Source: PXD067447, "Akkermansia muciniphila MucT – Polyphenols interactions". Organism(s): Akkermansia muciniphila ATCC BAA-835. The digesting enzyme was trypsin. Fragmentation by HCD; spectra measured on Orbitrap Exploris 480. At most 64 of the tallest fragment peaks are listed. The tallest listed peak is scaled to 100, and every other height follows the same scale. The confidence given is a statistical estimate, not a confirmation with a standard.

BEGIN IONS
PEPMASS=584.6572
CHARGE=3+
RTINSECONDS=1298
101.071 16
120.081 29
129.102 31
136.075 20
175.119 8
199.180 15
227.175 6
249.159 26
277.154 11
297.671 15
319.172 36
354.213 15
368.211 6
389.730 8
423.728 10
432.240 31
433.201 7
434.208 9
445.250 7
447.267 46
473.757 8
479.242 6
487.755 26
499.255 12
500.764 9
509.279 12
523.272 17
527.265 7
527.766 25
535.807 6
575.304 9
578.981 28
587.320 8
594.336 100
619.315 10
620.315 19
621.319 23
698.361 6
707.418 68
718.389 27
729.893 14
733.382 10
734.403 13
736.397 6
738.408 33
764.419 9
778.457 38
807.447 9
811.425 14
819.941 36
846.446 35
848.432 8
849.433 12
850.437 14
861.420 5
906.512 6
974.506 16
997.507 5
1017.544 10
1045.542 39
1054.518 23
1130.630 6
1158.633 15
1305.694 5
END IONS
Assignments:
m/z 175.12: y1 +R
m/z 319.17: y3 +GS
m/z 447.27: y4 +K
m/z 594.34: y5 +F
m/z 297.67: y5(2+)
m/z 707.42: y6 +L
m/z 354.21: y6(2+)
m/z 778.46: y7 +A
m/z 389.73: y7(2+)
m/z 906.51: y8 +Q
m/z 575.30: y10(2+) +DQ
m/z 738.41: y13(2+) +LRG
m/z 819.94: y14(2+) +Y
m/z 277.15: b2 +LY
m/z 718.39: b6
m/z 846.45: b7 +Q
m/z 423.73: b7(2+)
m/z 974.51: b8 +Q
m/z 487.76: b8(2+)
m/z 1045.54: b9 +A
m/z 523.27: b9(2+)
m/z 1158.63: b10 +L
m/z 1305.69: b11 +F
m/z 445.25: y8-NH3(2+)
m/z 1017.54: y9-NH3
m/z 509.28: y9-NH3(2+)
m/z 729.89: y13-NH3(2+)
m/z 811.43: y14-NH3(2+)
m/z 479.24: b8-NH3(2+)
m/z 249.16: a2
m/z 1130.63: a10
m/z 578.98: p-NH3(3+)
m/z 101.07: imm Q
m/z 120.08: imm F
m/z 136.08: imm Y
ID: LYLRGDQQALFKGSR
Confidence: 99%
Modifications: none | Molecular formula: C78H126N24O22 | Mass error: +1.1 ppm | Protein: Biopolymer transporter ExbD (Amuc_0547, B2UP15) | Position in protein: 123-137 | Measured neutral mass: 1750.950 Da | Residues whose order the peaks leave open: L3-G5, G13-S14